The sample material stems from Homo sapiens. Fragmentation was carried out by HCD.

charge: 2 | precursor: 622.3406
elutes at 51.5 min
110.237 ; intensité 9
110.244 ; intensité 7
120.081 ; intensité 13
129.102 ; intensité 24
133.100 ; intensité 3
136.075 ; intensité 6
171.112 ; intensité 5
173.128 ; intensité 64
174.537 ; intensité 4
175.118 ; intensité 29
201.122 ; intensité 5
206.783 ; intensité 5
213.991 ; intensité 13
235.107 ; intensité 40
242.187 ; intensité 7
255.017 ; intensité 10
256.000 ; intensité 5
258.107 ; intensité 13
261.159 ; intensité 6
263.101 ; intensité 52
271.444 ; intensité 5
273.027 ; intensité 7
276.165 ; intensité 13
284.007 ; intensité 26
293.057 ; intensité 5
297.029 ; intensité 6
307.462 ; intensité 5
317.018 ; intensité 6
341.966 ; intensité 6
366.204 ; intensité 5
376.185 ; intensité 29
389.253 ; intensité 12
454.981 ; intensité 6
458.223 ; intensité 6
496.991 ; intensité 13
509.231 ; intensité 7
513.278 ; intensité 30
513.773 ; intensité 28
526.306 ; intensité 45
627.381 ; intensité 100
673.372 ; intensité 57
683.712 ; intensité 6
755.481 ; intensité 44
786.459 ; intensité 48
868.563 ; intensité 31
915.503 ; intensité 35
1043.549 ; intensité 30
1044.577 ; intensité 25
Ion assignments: immonium F (120.081) | a2 (173.128) | y1 (175.118) | b2 (201.122) | int QE (258.107) | int LF (261.159) | y2 (276.165) | y3 (389.253) | b4 (458.223) | y8-H2O²⁺ (513.278) | y8-NH3²⁺ (513.773) | y4 (526.306) | y5 (673.372) | y6 (786.459) | y7 (915.503) | y8 (1043.549)
Best hit: SLQELFHLTR
Est. probability: 99%
Alternative assignments: none close
Modified residues: none | Chemical formula: C56H90N16O16 | Intensity explained: 45% | Bonds covered: 8 of 9 | Source protein: RNA polymerase II-associated protein 1 (RPAP1, Q9BWH6) | Species: Homo sapiens | Observed mass: 1242.667 Da